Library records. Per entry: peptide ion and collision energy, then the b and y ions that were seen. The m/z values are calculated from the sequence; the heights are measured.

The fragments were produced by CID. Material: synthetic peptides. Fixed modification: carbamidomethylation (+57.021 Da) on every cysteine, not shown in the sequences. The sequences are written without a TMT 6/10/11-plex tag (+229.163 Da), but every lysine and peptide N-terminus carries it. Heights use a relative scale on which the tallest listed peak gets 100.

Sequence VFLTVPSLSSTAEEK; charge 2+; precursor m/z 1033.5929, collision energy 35
<peaks>
x: 329.239 h: 5 assignment: b1
x: 376.276 h: 3 assignment: y1
x: 476.307 h: 11 assignment: b2
x: 505.318 h: 4 assignment: y2
x: 589.391 h: 14 assignment: b3
x: 590.817 h: 3 assignment: y9^2
x: 634.361 h: 3 assignment: y3
x: 690.439 h: 30 assignment: b4
x: 705.398 h: 3 assignment: y4
x: 789.507 h: 31 assignment: b5
x: 806.446 h: 2 assignment: y5
x: 893.478 h: 5 assignment: y6
x: 973.592 h: 1 assignment: b7
x: 980.510 h: 8 assignment: y7
x: 1086.676 h: 2 assignment: b8
x: 1093.594 h: 2 assignment: y8
x: 1173.708 h: 1 assignment: b9
x: 1180.626 h: 3 assignment: y9
x: 1260.740 h: 2 assignment: b10
x: 1277.679 h: 100 assignment: y10
x: 1376.747 h: 10 assignment: y11
x: 1477.795 h: 10 assignment: y12
x: 1561.867 h: 2 assignment: b13
x: 1590.879 h: 4 assignment: y13
x: 1690.910 h: 2 assignment: b14
x: 1737.947 h: 5 assignment: y14
</peaks>

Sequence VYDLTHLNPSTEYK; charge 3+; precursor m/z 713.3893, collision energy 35
<peaks>
x: 329.239 h: 1 assignment: b1
x: 376.276 h: 9 assignment: y1
x: 477.261 h: 10 assignment: y6^2
x: 479.763 h: 31 assignment: b6^2
x: 534.282 h: 4 assignment: y7^2
x: 536.305 h: 25 assignment: b7^2
x: 539.339 h: 15 assignment: y2
x: 593.327 h: 100 assignment: b8^2
x: 607.329 h: 16 assignment: b3
x: 641.853 h: 7 assignment: b9^2
x: 659.354 h: 5 assignment: y9^2
x: 668.382 h: 13 assignment: y3
x: 685.369 h: 5 assignment: b10^2
x: 720.413 h: 3 assignment: b4
x: 735.893 h: 1 assignment: b11^2
x: 766.420 h: 8 assignment: y11^2
x: 769.429 h: 13 assignment: y4
x: 800.414 h: 7 assignment: b12^2
x: 821.461 h: 20 assignment: b5
x: 823.933 h: 1 assignment: y12^2
x: 856.461 h: 6 assignment: y5
x: 881.946 h: 4 assignment: b13^2
x: 953.514 h: 66 assignment: y6
x: 958.520 h: 6 assignment: b6
x: 1067.557 h: 20 assignment: y7
x: 1071.604 h: 4 assignment: b7
x: 1180.641 h: 4 assignment: y8
x: 1185.646 h: 4 assignment: b8
</peaks>

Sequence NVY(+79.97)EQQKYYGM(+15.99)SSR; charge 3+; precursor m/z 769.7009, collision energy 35
<peaks>
x: 262.151 h: 1 assignment: y2
x: 344.213 h: 6 assignment: b1
x: 349.183 h: 2 assignment: y3
x: 443.282 h: 4 assignment: b2
x: 553.240 h: 5 assignment: y5
x: 618.816 h: 5 assignment: y8^2
x: 682.845 h: 8 assignment: y9^2
x: 686.311 h: 1 assignment: b3
x: 714.868 h: 26 assignment: b7^2
x: 716.303 h: 100 assignment: y6
x: 746.874 h: 12 assignment: y10^2
x: 796.400 h: 17 assignment: b8^2
x: 811.396 h: 2 assignment: y11^2
x: 815.354 h: 16 assignment: b4
x: 877.931 h: 17 assignment: b9^2
x: 879.367 h: 7 assignment: y7
x: 906.442 h: 4 assignment: b10^2
x: 932.911 h: 4 assignment: y12^2
x: 943.412 h: 6 assignment: b5
x: 979.960 h: 6 assignment: b11^2
x: 982.445 h: 6 assignment: y13^2
x: 1023.476 h: 1 assignment: b12^2
x: 1066.992 h: 8 assignment: b13^2
x: 1071.471 h: 4 assignment: b6
</peaks>

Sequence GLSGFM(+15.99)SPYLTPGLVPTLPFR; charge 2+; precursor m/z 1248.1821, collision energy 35
<peaks>
x: 419.240 h: 7 assignment: y3
x: 487.308 h: 7 assignment: b3
x: 544.329 h: 7 assignment: b4
x: 691.398 h: 29 assignment: b5
x: 730.425 h: 64 assignment: y6
x: 829.493 h: 14 assignment: y7
x: 838.433 h: 7 assignment: b6
x: 925.465 h: 14 assignment: b7
x: 1096.651 h: 100 assignment: y10
x: 1185.581 h: 14 assignment: b9
x: 1197.699 h: 36 assignment: y11
x: 1298.665 h: 21 assignment: b10
x: 1310.783 h: 14 assignment: y12
x: 1399.713 h: 29 assignment: b11
x: 1570.899 h: 57 assignment: y14
x: 1657.931 h: 21 assignment: y15
x: 1765.940 h: 14 assignment: b15
</peaks>

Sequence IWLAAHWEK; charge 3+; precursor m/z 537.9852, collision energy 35
<peaks>
x: 343.254 h: 4 assignment: b1
x: 346.202 h: 4 assignment: y3^2
x: 376.276 h: 27 assignment: y1
x: 414.732 h: 38 assignment: y4^2
x: 450.250 h: 7 assignment: y5^2
x: 461.279 h: 64 assignment: b6^2
x: 485.769 h: 1 assignment: y6^2
x: 505.318 h: 66 assignment: y2
x: 529.334 h: 2 assignment: b2
x: 554.319 h: 20 assignment: b7^2
x: 618.840 h: 21 assignment: b8^2
x: 635.351 h: 7 assignment: y8^2
x: 642.418 h: 11 assignment: b3
x: 691.398 h: 100 assignment: y3
x: 713.455 h: 21 assignment: b4
x: 784.492 h: 84 assignment: b5
x: 828.457 h: 4 assignment: y4
x: 899.494 h: 2 assignment: y5
x: 921.551 h: 10 assignment: b6
</peaks>